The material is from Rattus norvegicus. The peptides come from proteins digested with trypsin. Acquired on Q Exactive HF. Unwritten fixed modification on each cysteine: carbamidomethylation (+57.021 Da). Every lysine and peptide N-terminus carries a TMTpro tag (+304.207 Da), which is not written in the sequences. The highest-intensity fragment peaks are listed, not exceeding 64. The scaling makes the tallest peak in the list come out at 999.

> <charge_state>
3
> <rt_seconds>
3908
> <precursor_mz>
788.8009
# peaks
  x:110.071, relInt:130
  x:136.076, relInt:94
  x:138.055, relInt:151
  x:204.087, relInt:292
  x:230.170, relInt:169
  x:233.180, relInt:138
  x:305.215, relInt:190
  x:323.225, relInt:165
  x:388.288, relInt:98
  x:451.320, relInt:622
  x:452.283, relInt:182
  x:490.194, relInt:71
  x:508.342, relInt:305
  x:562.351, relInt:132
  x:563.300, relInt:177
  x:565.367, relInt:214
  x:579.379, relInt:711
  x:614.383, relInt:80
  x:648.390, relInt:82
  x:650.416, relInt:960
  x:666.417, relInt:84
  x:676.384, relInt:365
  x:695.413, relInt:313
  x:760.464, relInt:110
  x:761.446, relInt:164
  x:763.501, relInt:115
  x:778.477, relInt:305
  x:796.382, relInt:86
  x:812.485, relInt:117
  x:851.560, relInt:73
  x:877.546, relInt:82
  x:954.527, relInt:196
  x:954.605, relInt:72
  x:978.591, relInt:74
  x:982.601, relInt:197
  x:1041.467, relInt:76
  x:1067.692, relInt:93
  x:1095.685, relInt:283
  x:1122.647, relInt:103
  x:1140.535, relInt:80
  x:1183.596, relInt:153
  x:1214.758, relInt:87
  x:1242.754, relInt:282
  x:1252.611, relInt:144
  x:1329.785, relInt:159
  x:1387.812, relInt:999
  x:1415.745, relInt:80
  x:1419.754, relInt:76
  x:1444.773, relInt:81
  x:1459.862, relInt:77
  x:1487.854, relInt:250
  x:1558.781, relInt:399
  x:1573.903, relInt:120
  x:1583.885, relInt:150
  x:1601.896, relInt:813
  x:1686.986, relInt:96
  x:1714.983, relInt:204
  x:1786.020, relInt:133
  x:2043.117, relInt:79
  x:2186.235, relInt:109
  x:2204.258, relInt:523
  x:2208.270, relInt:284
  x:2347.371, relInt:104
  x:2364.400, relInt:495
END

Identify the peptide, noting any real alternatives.
KNMLFSGTNIAAGK, 0.99

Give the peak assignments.
whole tag: 305.22
y1: 451.32
y2: 508.34
y3-NH3: 562.35
y3: 579.38
y4: 650.42
y5: 763.50
b2: 851.56
y6: 877.55
a3: 954.61
y7: 978.59
b3: 982.60
a4: 1067.69
b4: 1095.69
y9: 1122.65
a5: 1214.76
b5: 1242.75
b6: 1329.79
a8: 1459.86
b8: 1487.85
a9: 1573.90
b9-H2O: 1583.89
b9: 1601.90
a10: 1686.99
b10: 1714.98
b11: 1786.02
parent: 2364.40

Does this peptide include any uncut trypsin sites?
1: after K1.